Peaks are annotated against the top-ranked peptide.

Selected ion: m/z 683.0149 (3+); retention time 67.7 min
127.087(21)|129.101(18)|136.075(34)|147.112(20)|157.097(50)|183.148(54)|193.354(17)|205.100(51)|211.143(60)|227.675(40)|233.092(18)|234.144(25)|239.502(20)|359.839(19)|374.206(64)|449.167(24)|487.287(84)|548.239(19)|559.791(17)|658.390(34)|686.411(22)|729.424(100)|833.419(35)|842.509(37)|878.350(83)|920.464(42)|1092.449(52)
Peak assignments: 147.112 [y1 +K]; 234.144 [y2 +S]; 487.287 [y5 +GPV]; 658.390 [y6 +K[Carbamyl]]; 729.424 [y7 +A]; 842.509 [y8 +I]; 233.092 [b2 +TM]; 449.167 [b4 +SE]; 548.239 [b5 +V]; 1092.449 [b11]; 129.101 [y1-H2O]; 205.100 [a2]; 157.097 [internal VG]
Peptide: TMSEVGGSVEDLIAK[Carbamyl]GPVSK (prob. 90%)
Mods: carbamylation on K15
Formula: C86H147N23O32S
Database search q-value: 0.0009
Protein: Cathepsin D (CTSD, P07339)
Measured neutral mass: 2046.023 Da
Residues the ladder does not order: T1-M2, S3-E4, G6-D11, G16-V18

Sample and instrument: The sample analysed here came from Homo sapiens. The protein sample was treated with trypsin for digestion. The instrument in this experiment was Orbitrap Exploris 480; ions were fragmented by HCD.